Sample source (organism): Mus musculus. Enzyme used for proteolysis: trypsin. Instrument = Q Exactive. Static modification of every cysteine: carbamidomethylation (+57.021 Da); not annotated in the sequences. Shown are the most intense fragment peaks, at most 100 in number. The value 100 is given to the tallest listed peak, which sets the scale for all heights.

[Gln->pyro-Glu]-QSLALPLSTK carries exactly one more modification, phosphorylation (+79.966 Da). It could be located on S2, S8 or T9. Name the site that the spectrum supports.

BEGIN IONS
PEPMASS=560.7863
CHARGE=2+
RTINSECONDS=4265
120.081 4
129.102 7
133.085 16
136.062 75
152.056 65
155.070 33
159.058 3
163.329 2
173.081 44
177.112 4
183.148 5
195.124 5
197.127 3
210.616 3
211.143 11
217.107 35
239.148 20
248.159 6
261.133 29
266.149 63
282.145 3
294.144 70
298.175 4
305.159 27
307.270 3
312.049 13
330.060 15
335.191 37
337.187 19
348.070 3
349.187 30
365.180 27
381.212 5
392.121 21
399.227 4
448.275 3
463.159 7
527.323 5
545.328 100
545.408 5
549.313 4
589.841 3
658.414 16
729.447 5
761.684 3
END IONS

The fragment evidence, y3 at 335.191, b3 at 392.121 and y5 at 545.328, agrees with S2 but not with S8. The assignment to S2 agrees with y3 at 335.191, b3 at 392.121 and y5 at 545.328, while the assignment to T9 does not. Position of the modification: S2. Written out: [Gln->pyro-Glu]-QS[Phospho]LALPLSTK.

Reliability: very strong
Annotated peaks:
| m/z | ion |
|---|---|
| 545.328 | y5 |
| 294.144 | b3-H3PO4 |
| 335.191 | y3 |
| 365.180 | b4-H3PO4 |
| 392.121 | b3 |
| 658.414 | y6 |
| 129.102 | y1-H2O |
| 463.159 | b4 |
| 248.159 | y2 |
| 527.323 | y5-H2O |
| 729.447 | y7 |
| 298.175 | int(PLS) |
| 448.275 | y4 |